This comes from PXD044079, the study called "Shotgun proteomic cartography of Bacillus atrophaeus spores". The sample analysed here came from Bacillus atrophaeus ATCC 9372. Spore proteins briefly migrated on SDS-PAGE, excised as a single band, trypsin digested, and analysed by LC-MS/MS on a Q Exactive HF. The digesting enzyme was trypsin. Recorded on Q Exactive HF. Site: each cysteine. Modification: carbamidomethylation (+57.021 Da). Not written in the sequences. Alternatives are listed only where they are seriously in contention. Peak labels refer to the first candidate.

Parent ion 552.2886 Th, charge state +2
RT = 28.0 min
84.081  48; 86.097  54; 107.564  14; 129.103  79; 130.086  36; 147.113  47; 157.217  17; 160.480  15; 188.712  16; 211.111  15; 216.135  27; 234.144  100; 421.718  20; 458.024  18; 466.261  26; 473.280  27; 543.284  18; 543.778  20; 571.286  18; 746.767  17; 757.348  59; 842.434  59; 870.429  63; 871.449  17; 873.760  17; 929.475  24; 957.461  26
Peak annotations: 147.113 [y1 +K], 234.144 [y2 +S], 466.261 [y8++], 571.286 [b5], 757.348 [b7 +EG], 870.429 [b8 +I], 957.461 [b9 +S], 129.103 [y1-H2O], 130.086 [y1-NH3], 216.135 [y2-H2O], 842.434 [a8], 543.284 [precursor-H2O++], 543.778 [precursor-NH3++], 84.081 [imm(K-NH3)], 86.097 [imm(L/I)]
Likeliest peptide: GDRLEEGISK 99%
Modified residues: none
Formula: C45H78N14O18
Intensity explained: 76%
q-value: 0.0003
Order taken from the database: G1-D2, R3-E5, E6-G7